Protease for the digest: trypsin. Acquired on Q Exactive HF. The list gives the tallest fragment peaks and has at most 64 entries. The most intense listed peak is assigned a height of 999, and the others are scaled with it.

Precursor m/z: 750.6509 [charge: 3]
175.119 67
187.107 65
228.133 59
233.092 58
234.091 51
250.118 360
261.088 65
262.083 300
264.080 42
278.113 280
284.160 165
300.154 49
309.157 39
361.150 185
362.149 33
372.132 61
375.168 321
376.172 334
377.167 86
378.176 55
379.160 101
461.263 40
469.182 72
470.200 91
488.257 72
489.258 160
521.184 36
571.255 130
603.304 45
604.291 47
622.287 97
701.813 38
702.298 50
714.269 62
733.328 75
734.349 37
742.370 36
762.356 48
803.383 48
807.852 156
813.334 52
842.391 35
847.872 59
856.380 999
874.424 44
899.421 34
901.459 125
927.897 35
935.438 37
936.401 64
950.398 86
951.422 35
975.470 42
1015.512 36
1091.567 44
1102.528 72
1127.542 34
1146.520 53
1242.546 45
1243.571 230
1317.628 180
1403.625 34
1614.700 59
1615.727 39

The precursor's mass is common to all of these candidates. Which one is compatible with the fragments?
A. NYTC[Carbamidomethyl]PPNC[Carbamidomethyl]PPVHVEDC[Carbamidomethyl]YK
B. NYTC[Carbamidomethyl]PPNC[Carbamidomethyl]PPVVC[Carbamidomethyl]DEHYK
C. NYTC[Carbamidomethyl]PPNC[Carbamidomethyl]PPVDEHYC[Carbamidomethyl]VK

Answer A: NYTC[Carbamidomethyl]PPNC[Carbamidomethyl]PPVHVEDC[Carbamidomethyl]YK. For the b and y ions, the match counts are 14 for A, 12 for B and 12 for C.

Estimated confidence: 0.99
Fragment ions: 856.380 = y14++, 250.118 = a2, 262.083 = internal TC[Carbamidomethyl], 278.113 = b2, 1243.571 = y10, 361.150 = b3-H2O, 807.852 = y13++, 379.160 = b3, 622.287 = y10++, 470.200 = y3, 950.398 = y7, 469.182 = internal C[Carbamidomethyl]PPN, 261.088 = b2-NH3, 936.401 = y15++, 714.269 = y5, 372.132 = internal PNC[Carbamidomethyl], 1614.700 = y13, 847.872 = y14-NH3++, 1146.520 = y9, 813.334 = y6, 234.091 = internal TC[Carbamidomethyl]-CO, 702.298 = y11++, 309.157 = internal PPN, 521.184 = b4-H2O